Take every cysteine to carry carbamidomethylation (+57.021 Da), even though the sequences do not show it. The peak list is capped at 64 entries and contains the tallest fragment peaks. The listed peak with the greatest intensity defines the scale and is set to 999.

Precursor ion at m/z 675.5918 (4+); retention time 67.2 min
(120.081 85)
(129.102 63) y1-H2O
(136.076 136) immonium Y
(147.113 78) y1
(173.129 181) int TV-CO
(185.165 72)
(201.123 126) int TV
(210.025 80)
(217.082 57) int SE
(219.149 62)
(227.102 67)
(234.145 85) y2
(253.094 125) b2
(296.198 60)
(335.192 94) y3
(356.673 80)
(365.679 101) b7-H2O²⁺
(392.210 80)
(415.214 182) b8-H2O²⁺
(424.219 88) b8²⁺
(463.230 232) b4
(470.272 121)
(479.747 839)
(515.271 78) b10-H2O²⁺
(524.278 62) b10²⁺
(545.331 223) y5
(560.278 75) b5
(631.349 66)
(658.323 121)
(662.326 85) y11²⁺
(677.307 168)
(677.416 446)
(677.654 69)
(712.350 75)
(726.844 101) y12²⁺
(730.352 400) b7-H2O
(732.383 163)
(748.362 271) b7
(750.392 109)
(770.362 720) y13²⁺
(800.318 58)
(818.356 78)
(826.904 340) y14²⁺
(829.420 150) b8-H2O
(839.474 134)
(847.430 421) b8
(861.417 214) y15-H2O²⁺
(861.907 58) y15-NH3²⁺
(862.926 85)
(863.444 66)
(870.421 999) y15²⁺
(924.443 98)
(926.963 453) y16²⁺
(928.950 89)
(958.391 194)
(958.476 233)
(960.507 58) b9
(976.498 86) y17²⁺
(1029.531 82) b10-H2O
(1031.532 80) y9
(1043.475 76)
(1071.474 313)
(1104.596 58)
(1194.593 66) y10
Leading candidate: DHPIPSTVISISEEYDDKQPLTSK
Estimated confidence: 0.99
Modifications: none
Precursor error: +1.6 ppm
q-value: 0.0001
Neutral mass: 2698.338 Da

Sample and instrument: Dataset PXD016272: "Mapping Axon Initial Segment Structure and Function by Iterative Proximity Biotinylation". The biological material was derived from Rattus norvegicus. Sample conditions: strain: Sprague-Dawley; material: primary hippocampal neurons; extract: streptavidin pull-down of biotinylated proteins. Protein cleavage by trypsin. Which fragmentation method? HCD.